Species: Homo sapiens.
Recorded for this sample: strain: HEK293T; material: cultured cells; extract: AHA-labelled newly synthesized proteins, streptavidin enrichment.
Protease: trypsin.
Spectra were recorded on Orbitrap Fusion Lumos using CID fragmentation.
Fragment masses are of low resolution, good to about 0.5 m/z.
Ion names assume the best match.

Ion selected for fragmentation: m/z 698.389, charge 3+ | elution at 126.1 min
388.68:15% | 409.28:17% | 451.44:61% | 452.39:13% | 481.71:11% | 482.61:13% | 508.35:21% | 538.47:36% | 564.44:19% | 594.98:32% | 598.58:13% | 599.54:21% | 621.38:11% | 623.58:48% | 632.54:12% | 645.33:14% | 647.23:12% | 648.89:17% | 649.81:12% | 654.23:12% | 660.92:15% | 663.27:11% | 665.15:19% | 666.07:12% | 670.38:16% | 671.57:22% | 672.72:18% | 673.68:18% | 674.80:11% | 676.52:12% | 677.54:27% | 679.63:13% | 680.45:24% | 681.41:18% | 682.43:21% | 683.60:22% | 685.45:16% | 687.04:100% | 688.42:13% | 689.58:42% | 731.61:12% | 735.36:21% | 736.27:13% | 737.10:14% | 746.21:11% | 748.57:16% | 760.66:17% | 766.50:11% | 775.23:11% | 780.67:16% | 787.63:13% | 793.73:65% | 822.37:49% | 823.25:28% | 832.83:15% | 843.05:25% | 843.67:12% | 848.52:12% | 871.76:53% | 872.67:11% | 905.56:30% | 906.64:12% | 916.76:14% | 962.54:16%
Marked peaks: {"409.28": "y(3)", "508.35": "y(4)", "538.47": "b(8)(2+)", "594.98": "b(9)(2+)", "621.38": "y(5)", "623.58": "b(10)(2+)", "677.54": "b(4)", "735.36": "y(6)", "737.10": "b(12)(2+)", "766.50": "y(14)(2+)", "793.73": "b(13)(2+)", "843.05": "b(14)(2+)", "848.52": "y(7)", "905.56": "y(8)", "906.64": "y(8) M+1", "916.76": "b(15)(2+)", "962.54": "b(7)"}
Matches:
1. [TMTpro]-ASVDVADLIGLNLVM[Oxidation]SR, probability 0.90
PTMs: a TMTpro tag on the N-terminus and oxidation on M15
Monoisotopic mass: 2092.1523 Da
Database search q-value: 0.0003
Protein: BOS complex subunit TMEM147 (TMEM147, Q9BVK8)
Protein's organism: Homo sapiens